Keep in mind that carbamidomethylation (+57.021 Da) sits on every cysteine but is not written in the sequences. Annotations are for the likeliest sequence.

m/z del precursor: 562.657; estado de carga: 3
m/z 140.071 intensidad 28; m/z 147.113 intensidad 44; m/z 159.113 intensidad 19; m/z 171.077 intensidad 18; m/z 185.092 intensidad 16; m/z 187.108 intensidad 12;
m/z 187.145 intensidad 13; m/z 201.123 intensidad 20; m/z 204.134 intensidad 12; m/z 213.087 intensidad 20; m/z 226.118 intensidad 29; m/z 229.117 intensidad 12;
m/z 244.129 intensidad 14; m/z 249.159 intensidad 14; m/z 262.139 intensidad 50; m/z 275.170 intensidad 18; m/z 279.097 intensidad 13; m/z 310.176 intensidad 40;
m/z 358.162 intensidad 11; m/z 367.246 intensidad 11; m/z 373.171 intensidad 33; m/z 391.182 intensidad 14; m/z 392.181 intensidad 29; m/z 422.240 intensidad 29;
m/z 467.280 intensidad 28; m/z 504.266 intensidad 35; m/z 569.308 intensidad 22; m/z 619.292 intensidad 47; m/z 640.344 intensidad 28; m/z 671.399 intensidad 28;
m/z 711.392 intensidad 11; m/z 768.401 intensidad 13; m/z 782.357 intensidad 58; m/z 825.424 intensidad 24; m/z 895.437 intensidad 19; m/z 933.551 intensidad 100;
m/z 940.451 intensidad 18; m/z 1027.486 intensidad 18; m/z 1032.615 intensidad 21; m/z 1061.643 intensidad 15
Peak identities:
ion	m/z
y1	147.11
y2	310.18
y11²⁺	671.40
First choice: TDKPLRLPLQDVYK
Probability correct: 55%

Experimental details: organism=Madurella mycetomatis. Sample details: strain: MM55; material: mycelia; treatment: iron limitation; time: 7 days; medium: iron-deplete yeast nitrogen base with glucose and glutamine, pH 6.5; extract: SDS lysate, FASP tryptic digest. The digesting enzyme was trypsin. Mass spectrometer: Q Exactive. Fragmentation method: HCD.